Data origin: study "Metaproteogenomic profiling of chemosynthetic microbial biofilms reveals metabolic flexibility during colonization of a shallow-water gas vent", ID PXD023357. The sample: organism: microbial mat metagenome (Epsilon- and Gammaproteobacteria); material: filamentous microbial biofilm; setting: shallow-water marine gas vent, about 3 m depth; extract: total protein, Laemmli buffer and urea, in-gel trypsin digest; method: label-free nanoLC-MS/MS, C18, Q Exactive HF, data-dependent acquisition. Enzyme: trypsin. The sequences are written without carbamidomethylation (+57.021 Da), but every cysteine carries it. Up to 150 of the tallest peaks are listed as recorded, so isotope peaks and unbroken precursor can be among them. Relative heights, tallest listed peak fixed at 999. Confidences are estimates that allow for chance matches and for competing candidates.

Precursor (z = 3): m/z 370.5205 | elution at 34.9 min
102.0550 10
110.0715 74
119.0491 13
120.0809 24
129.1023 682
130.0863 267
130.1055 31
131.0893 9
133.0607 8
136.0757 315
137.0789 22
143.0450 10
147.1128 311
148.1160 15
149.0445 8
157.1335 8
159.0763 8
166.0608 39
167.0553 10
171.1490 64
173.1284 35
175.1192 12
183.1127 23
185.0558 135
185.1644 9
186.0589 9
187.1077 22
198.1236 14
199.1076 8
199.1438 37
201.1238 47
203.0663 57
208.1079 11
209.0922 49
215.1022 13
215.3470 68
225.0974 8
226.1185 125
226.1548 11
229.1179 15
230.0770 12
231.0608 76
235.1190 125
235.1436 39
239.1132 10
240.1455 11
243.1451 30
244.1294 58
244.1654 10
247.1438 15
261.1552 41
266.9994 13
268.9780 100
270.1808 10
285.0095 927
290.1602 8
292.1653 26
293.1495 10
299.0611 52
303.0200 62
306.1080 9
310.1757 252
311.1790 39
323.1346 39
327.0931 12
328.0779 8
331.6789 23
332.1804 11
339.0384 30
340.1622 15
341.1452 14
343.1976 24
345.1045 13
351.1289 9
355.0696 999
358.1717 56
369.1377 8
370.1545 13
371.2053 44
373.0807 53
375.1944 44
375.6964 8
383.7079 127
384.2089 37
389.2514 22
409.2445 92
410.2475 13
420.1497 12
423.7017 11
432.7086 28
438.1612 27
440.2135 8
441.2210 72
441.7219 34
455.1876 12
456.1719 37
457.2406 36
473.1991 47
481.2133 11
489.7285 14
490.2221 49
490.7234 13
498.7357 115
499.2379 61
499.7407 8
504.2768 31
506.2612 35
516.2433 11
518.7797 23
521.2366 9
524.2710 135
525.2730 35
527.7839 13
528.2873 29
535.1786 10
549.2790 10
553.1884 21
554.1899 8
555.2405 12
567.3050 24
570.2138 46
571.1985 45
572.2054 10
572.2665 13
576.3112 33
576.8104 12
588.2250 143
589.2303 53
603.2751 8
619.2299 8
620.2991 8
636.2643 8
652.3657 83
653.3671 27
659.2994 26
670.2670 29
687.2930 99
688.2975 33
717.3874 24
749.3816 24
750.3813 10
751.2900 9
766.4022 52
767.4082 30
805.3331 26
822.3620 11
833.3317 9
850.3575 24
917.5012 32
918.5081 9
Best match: IDDNKDVYK (almost certain, 99%)
PTMs: none
Molecular formula: C48H76N12O18
Calculated mass: 1108.5401 Da
Bonds covered: 8 of 8
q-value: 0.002
Measured neutral mass: 1108.540 Da
Marked peaks: 129.1023 [y1-H2O], 130.0863 [y1-NH3], 130.1055 [y1-H2O isotope], 131.0893 [y1-NH3 isotope], 136.0757 [immonium Y], 137.0789 [immonium Y isotope], 147.1128 [y1], 148.1160 [y1 isotope], 201.1238 [a2], 229.1179 [b2], 292.1653 [y2-H2O], 293.1495 [y2-NH3], 310.1757 [y2], 311.1790 [y2 isotope], 343.1976 [int. KDV], 345.1045 [int. DDN], 358.1717 [int. DNK], 375.1944 [y6-NH3++], 375.6964 [y6-NH3++ isotope], 383.7079 [y6++], 384.2089 [y6++ isotope], 409.2445 [y3], 410.2475 [y3 isotope], 432.7086 [y7-NH3++], 441.2210 [y7++], 441.7219 [y7++ isotope], 457.2406 [int. NKDV], 473.1991 [int. DDNK], 489.7285 [y8-H2O++], 490.2221 [y8-NH3++], 490.7234 [y8-NH3++ isotope], 498.7357 [y8++], 499.2379 [y8++ isotope], 499.7407 [y8++ 2nd isotope], 506.2612 [y4-H2O], 524.2710 [y4], 525.2730 [y4 isotope], 652.3657 [y5], 653.3671 [y5 isotope], 749.3816 [y6-NH3], 750.3813 [y6-NH3 isotope], 766.4022 [y6], 767.4082 [y6 isotope]